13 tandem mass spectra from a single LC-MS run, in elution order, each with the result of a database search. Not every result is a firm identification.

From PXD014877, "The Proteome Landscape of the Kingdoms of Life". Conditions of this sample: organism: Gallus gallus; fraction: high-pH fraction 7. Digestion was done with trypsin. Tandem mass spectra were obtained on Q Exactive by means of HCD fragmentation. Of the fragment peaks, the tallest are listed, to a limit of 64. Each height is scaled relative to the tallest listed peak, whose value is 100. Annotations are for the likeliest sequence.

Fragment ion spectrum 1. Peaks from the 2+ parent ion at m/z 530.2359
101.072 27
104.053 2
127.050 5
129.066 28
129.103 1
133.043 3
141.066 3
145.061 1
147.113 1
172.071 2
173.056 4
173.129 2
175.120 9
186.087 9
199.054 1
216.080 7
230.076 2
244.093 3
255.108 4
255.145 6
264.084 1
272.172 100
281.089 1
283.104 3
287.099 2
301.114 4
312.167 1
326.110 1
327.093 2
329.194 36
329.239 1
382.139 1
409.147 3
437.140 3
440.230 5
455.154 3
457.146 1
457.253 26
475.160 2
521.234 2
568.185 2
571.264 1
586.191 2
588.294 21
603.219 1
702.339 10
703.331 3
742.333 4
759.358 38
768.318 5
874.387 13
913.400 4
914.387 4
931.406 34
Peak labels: a2 = 101.072, immonium M = 104.053, b2 = 129.066, GN[+0.9840]-CO internal = 145.061, GN internal = 172.071, GN[+0.9840] internal = 173.056, y1 = 175.120, b3 = 186.087, GN[+0.9840]G internal = 230.076, AGN[+0.9840] internal = 244.093, y2-NH3 = 255.145, y2 = 272.172, b4-H2O = 283.104, N[+0.9840]GN internal = 287.099, b4 = 301.114, y3-NH3 = 312.167, y3 = 329.194, y4-NH3 = 440.230, b6-NH3 = 455.154, y4 = 457.253, prec-H2O++ = 521.234, y5-NH3 = 571.264, b7-NH3 = 586.191, y5 = 588.294, b7 = 603.219, y6 = 702.339, y7-NH3 = 742.333, y7 = 759.358, y8 = 874.387, y9-NH3 = 914.387, y9 = 931.406
Best hit: GAGN[+0.9840]GNMQGPR - almost certain
Modifications: deamidation on N4
Explained intensity: 87%
Residues whose order the peaks leave open: G1-A2

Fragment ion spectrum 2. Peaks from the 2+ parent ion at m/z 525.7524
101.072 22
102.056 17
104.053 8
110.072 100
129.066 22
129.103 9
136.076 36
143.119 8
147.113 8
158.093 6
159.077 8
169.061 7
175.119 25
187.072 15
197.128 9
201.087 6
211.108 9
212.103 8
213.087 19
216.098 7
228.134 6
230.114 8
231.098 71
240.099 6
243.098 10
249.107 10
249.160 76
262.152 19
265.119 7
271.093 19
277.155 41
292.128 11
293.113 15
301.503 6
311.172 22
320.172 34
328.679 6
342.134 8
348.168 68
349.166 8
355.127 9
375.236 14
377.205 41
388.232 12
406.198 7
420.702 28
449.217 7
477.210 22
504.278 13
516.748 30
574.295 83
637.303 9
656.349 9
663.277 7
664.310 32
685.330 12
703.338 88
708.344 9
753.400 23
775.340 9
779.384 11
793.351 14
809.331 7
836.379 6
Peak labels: immonium E = 102.056, immonium H = 110.072, y1-NH3 = 158.093, EG-CO internal = 159.077, EG-H2O internal = 169.061, y1 = 175.119, EG internal = 187.072, b2 = 211.108, a3 = 320.172, b3 = 348.168, y3 = 388.232, y7++ = 420.702, a4 = 449.217, b4 = 477.210, prec-H2O++ = 516.748, y5 = 574.295, b6 = 663.277, y6-H2O = 685.330, y6 = 703.338
Best hit: IN[-17.0265]HEGEVNR - more likely than not

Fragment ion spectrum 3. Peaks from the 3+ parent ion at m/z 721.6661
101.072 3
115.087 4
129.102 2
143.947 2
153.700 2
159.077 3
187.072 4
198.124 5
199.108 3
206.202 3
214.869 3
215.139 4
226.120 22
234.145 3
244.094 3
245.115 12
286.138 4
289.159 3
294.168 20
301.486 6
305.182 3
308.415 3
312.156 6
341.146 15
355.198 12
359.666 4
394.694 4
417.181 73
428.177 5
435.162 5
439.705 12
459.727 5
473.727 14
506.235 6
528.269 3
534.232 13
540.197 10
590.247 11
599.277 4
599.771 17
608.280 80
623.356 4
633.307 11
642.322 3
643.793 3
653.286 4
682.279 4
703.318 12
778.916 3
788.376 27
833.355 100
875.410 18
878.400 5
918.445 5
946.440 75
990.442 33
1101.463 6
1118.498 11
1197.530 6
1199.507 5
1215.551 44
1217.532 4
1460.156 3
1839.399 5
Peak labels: immonium Q = 101.072, y1-H2O = 129.102, AS internal = 159.077, PQ-CO internal = 198.124, PQ internal = 226.120, y2 = 234.145, QD internal = 244.094, b2 = 294.168, y3 = 305.182, PQD internal = 341.146, b6++ = 359.666, y7++ = 394.694, b7++ = 417.181, PQDS internal = 428.177, b8++ = 473.727, PPDDD internal = 540.197, y11-H2O++ = 599.277, y11-NH3++ = 599.771, y11++ = 608.280, b11++ = 643.793, y7 = 788.376, b7 = 833.355, y8 = 875.410, a8 = 918.445, b8 = 946.440, y9 = 990.442, y10-NH3 = 1101.463, y10 = 1118.498, y11-H2O = 1197.530, y11 = 1215.551
Best hit: RHPPDDDIPQDSPEQEASK selected as M+2 - about even or RHPPDDDLPQDSPEQEASK selected as M+2 - about even
Leucine and isoleucine cannot be told apart here.

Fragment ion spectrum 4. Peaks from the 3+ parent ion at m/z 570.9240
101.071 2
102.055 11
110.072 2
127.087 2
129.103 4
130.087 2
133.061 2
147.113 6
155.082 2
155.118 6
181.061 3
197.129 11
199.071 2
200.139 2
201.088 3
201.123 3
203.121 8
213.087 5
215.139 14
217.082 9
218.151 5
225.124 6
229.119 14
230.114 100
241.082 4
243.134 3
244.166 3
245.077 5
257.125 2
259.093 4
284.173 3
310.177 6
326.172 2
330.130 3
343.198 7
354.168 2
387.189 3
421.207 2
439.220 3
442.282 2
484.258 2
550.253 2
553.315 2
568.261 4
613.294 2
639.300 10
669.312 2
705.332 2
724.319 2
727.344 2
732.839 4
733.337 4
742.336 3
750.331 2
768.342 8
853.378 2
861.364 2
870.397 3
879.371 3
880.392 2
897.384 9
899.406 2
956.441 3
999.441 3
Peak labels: immonium Q = 101.071, immonium E = 102.055, immonium H = 110.072, y1-H2O = 129.103, y1-NH3 = 130.087, y1 = 147.113, y2-H2O = 200.139, y2-NH3 = 201.123, a2 = 217.082, y2 = 218.151, b2 = 245.077, y12++ = 705.332, y6 = 727.344, y8 = 956.441
Best hit: DEGPENLTQAH[+57.0215]EDAK - less likely or DEGPENLTQAHE[+57.0215]DAK - less likely
Positional isomers that this scan does not fully resolve.

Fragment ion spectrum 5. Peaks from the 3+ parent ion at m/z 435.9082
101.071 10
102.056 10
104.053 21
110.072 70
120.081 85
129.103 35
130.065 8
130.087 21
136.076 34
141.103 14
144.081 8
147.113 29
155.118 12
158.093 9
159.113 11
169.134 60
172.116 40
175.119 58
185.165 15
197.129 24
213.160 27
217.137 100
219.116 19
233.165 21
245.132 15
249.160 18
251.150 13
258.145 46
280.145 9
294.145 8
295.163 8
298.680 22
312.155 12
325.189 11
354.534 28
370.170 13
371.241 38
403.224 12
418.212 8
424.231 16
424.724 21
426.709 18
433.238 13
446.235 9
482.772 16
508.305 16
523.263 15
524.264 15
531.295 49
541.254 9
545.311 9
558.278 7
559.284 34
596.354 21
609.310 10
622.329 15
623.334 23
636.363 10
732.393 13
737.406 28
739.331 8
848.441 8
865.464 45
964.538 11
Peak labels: immonium Q = 101.071, immonium M = 104.053, immonium H = 110.072, y1-NH3 = 158.093, y1 = 175.119, a2 = 217.137, b2 = 245.132, PVQ internal = 325.189, y9+++ = 354.534, y3 = 371.241, y7-H2O++ = 424.231, y7-NH3++ = 424.724, y7++ = 433.238, y8++ = 482.772, y4 = 508.305, y9++ = 531.295, y5 = 636.363, y6 = 737.406, y7-NH3 = 848.441, y7 = 865.464, y8 = 964.538
Best hit: MIPVQTQHPVR - almost certain
Modifications: none
Explained intensity: 41%
Residues whose order the peaks leave open: M1-I2, P9-V10

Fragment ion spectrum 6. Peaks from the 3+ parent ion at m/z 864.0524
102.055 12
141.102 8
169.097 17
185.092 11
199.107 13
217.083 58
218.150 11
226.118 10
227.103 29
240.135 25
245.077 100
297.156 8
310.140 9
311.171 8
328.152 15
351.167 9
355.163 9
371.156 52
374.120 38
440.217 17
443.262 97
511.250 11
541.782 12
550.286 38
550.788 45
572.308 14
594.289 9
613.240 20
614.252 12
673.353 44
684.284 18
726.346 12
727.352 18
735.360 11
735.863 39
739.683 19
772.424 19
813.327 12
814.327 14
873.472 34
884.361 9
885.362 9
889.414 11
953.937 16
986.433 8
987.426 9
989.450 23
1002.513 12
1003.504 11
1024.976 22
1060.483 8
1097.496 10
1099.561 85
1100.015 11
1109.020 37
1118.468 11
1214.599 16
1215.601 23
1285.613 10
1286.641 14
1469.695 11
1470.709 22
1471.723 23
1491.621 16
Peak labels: nothing assigned
Best hit: none found

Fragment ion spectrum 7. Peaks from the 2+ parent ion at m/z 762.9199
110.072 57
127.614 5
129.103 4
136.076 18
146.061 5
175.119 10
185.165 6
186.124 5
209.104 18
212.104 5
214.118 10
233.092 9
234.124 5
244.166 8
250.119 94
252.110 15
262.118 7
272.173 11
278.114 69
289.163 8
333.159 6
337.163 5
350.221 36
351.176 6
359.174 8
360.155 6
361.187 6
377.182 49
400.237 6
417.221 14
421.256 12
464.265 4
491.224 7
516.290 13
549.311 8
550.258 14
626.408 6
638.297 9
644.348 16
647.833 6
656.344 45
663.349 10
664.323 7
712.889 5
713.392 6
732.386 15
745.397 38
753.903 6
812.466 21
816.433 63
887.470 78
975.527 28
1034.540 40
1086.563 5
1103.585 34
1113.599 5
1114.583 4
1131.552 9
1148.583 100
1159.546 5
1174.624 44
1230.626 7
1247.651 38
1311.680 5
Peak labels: immonium H = 110.072, immonium Y = 136.076, y1 = 175.119, a2 = 185.165, y2 = 272.173, HAQ internal = 337.163, b3 = 350.221, y3 = 400.237, b4 = 421.256, b5 = 549.311, y5 = 626.408, y11-NH3++ = 647.833, y11++ = 656.344, y12++ = 712.889, y12++ isotope = 713.392, prec-NH3++ = 753.903, y7 = 812.466, y8 = 975.527, y9-NH3 = 1086.563, y9 = 1103.585, y10 = 1174.624, y11 = 1311.680
Best hit: VLHAQYGELIQPR selected as M+1 - almost certain
Modifications: none
Explained intensity: 31%
Source protein: Serine/threonine-protein kinase SMG1 (SMG1, E1BW33)
Residues whose order the peaks leave open: G7-E8

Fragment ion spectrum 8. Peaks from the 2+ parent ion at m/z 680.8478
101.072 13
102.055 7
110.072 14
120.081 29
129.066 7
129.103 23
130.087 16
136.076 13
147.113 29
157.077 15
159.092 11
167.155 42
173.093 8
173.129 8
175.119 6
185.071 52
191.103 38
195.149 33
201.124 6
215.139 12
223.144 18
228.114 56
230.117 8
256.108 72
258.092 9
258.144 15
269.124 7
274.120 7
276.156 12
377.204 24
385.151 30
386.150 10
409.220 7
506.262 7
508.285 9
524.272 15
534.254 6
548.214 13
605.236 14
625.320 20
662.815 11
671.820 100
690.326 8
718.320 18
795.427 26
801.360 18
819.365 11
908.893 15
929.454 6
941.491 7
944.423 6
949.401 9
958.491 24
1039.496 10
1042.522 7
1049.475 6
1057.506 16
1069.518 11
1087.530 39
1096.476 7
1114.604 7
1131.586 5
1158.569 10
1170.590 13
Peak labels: a2 = 101.072, immonium H = 110.072, immonium F = 120.081, b2 = 129.066, y2-H2O = 173.093, y2 = 191.103, b3 = 230.117, b4-H2O = 269.124, b10 = 944.423, b11-H2O = 1039.496, b11 = 1057.506, y11 = 1131.586, b12 = 1170.590
Best hit: GATGGQTFHSLLTA - more likely than not

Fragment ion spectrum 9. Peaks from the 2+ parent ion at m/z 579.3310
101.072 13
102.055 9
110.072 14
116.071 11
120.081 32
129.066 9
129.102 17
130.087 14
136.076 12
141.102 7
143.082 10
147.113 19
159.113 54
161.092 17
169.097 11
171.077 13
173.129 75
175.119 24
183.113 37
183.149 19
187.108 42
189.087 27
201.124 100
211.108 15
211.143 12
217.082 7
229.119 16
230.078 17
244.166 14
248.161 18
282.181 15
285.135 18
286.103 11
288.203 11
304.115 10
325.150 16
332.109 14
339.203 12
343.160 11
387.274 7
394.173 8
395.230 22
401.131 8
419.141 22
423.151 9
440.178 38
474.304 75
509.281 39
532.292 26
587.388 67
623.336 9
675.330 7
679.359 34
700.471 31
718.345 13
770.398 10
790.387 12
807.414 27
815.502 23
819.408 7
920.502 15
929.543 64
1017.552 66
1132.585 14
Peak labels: a1 = 102.055, y1 = 175.119, a2 = 201.124, b2-H2O = 211.108, b2 = 229.119, y2 = 288.203, b3-H2O = 325.150, b3 = 343.160, y3 = 387.274, b4-H2O = 440.178, y4 = 474.304, y5 = 587.388, y6 = 700.471, y7 = 815.502, y8 = 929.543
Best hit: Q[+0.9840]VNDLISVLR - almost certain
Modifications: deamidation on Q1
Explained intensity: 35%
Residues whose order the peaks leave open: Q1-V2

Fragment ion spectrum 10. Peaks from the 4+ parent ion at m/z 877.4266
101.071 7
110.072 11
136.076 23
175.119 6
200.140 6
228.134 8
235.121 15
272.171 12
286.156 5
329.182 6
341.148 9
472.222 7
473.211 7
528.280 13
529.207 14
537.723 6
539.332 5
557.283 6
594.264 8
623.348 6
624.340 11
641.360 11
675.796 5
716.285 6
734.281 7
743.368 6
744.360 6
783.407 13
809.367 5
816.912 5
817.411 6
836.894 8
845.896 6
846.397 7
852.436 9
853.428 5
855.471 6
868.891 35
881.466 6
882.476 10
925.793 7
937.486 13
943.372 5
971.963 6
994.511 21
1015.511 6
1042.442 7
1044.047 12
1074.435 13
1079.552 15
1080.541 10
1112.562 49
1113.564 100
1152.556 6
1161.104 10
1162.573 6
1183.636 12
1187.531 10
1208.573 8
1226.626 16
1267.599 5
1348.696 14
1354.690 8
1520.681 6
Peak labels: immonium Q = 101.071, immonium H = 110.072, immonium Y = 136.076, y1 = 175.119, ATVG internal = 329.182, PQD internal = 341.148, y5 = 473.211, b8-NH3 = 716.285, y15++ = 743.368, y8 = 744.360, y16++ = 816.912, y16++ isotope = 817.411, y17++ = 852.436, y19++ = 937.486, y20++ = 994.511, y11 = 1015.511, y21++ = 1044.047, y22++ = 1079.552, y12 = 1152.556, y23++ = 1161.104, y14 = 1348.696
Best hit: SNGTNTSAPQDIYAVNGIAFHPVHGTLATVGSD[-18.0106]GR - less likely or SNGTNTSAPQDIYAVNGIAFHPVHGTLATVGS[-18.0106]DGR - less likely
Positional isomers that this scan does not fully resolve.

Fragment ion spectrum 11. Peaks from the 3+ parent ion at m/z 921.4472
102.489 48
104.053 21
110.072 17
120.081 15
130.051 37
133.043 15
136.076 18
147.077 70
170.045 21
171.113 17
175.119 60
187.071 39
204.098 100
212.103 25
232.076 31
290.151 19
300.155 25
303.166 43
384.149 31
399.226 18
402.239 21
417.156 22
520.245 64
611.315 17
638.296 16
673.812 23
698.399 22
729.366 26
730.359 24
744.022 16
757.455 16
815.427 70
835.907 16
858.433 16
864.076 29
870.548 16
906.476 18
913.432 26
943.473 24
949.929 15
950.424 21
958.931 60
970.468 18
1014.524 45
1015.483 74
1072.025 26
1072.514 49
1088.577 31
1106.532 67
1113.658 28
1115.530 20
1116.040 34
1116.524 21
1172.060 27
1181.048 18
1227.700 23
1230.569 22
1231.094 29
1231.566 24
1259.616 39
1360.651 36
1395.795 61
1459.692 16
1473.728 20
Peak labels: immonium M = 104.053, immonium H = 110.072, y1-NH3 = 130.051, immonium C(cam) = 133.043, y1 = 147.077, y2-NH3 = 187.071, y2 = 204.098, y3 = 303.166, y4 = 402.239, b13++ = 729.366, b17-H2O++ = 949.929, b17-NH3++ = 950.424, b17++ = 958.931, b18++ = 1015.483, b19++ = 1072.025, b20-H2O++ = 1106.532, b20++ = 1115.530, b20++ isotope = 1116.040, b21-H2O++ = 1172.060, b21++ = 1181.048, b22++ = 1230.569, b11 = 1259.616
Best hit: IQHSITAQDHQPTPDSC[+57.0215]IISMVVGQ - about even or IQHSITAQDHQPTPDSC[+57.0215]ILSMVVGQ - about even
Leucine and isoleucine cannot be told apart here.

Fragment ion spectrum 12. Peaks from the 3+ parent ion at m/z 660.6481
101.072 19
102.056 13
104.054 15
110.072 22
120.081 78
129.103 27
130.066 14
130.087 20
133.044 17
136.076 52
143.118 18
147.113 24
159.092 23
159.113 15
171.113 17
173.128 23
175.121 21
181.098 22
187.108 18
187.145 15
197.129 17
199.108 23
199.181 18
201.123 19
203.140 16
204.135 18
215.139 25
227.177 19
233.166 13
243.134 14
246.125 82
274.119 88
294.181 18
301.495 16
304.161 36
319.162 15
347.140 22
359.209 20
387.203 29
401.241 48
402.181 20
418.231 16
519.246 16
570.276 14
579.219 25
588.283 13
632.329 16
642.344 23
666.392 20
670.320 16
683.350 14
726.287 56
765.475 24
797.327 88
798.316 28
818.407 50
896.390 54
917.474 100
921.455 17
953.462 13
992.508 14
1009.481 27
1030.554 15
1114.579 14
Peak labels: immonium E = 102.056, immonium F = 120.081, immonium C(cam) = 133.044, immonium W = 159.092, y1 = 175.121, y2 = 304.161, y4 = 579.219, b9-H2O = 670.320, y5 = 726.287, y6 = 797.327, y7 = 896.390, b11-H2O = 953.462, y8 = 1009.481
Best hit: TTGAATGAGPWLVAFC[+57.0215]DER - highly likely
Modifications: carbamidomethylation on C16
Explained intensity: 27%
Residues whose order the peaks leave open: T1-W11, C16-D17

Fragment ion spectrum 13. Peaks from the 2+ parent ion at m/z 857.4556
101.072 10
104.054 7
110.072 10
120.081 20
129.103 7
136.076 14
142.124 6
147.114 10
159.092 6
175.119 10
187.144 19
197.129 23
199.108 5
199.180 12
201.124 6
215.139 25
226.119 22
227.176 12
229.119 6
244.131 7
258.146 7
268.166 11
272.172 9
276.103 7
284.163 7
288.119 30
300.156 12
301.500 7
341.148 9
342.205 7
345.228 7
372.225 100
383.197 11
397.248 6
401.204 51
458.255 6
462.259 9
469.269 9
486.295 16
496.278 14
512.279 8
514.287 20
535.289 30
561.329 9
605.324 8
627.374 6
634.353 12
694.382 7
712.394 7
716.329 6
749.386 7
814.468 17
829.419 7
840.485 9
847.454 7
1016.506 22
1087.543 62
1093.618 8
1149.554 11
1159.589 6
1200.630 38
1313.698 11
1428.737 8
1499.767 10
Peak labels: immonium Q = 101.072, y1-H2O = 129.103, immonium Y = 136.076, y1 = 147.114, a2 = 187.144, b2-H2O = 197.129, LL-CO internal = 199.180, DL-CO internal = 201.124, b2 = 215.139, PQ internal = 226.119, LL internal = 227.176, DL internal = 229.119, y2-NH3 = 258.146, b3-H2O = 268.166, TAD internal = 288.119, ADL internal = 300.156, DLL internal = 342.205, y3 = 372.225, b4-H2O = 383.197, b4 = 401.204, a5 = 486.295, b5-H2O = 496.278, b5 = 514.287, y4 = 535.289, b6 = 627.374, y5 = 634.353, y6 = 749.386, y9 = 1016.506, y10 = 1087.543, y11 = 1200.630, y12 = 1313.698, y13 = 1428.737, y14 = 1499.767
Best hit: ITADLLAN[-17.0265]GIDVYPQK - more likely than not